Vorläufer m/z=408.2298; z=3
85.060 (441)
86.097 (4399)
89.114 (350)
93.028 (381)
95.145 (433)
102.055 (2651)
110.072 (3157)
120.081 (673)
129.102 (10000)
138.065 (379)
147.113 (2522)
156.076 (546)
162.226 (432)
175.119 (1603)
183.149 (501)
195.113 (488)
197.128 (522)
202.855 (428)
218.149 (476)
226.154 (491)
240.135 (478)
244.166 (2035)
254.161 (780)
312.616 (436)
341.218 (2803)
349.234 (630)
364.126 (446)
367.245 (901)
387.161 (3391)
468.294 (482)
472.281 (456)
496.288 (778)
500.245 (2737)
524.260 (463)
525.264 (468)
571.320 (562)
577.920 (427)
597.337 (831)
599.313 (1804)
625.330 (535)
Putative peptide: RPLEEEKPPK
Confidence: 0.99
Formula: C54H91N15O17; Bond coverage: 7 of 9; Protein's organism: Saccharomyces cerevisiae; Neutral mass: 1221.668 Da
Marked peaks: y1 147.113, y2 244.166, y3 341.218, b2 254.161, b3 367.245, b4 496.288, b5 625.330, y1-H2O 129.102, y2-H2O 226.154, b3-H2O 349.234, b3-H2O++ 175.119, b4-NH3++ 240.135, a4 468.294, a5 597.337, immonium L/I 86.097, immonium E 102.055

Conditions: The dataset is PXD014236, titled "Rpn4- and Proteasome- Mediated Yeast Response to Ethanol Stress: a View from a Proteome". Source organism: Saccharomyces cerevisiae. Conditions of this sample: medium: YPD. Protein cleavage by trypsin. Mass spectrometer used: Q Exactive HF.